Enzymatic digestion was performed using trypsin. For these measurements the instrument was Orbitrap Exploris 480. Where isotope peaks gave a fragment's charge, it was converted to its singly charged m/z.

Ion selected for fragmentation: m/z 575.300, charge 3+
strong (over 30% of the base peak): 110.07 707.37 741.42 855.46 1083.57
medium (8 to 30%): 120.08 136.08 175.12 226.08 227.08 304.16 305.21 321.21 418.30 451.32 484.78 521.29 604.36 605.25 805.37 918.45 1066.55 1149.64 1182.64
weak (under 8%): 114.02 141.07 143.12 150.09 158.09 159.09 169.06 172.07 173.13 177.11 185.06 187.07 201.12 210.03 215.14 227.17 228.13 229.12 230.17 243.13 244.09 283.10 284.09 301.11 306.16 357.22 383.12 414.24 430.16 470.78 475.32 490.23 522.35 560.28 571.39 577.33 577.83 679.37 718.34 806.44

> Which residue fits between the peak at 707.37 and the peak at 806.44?
Delta = 99.07; match: valine (V) (residue mass 99.07).

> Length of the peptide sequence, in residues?
12 amino acid residues.

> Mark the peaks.
y1 +R (175.12), y2 +E (304.16), y4 +AD (490.23), y5 +D (605.25), y6 +L (718.34), y7 +S (805.37), y8 +L (918.45), b2 +[+304.2071]-TD (521.29), b3 +W (707.37), b4 +V (806.44), y1-NH3 (158.09), a3 (679.37), imm W (159.09), tag ion (305.21)

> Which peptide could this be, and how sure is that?
1) [+304.2071]-TDWVLSLDADER 99%

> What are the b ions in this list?
b2, b3 and b4.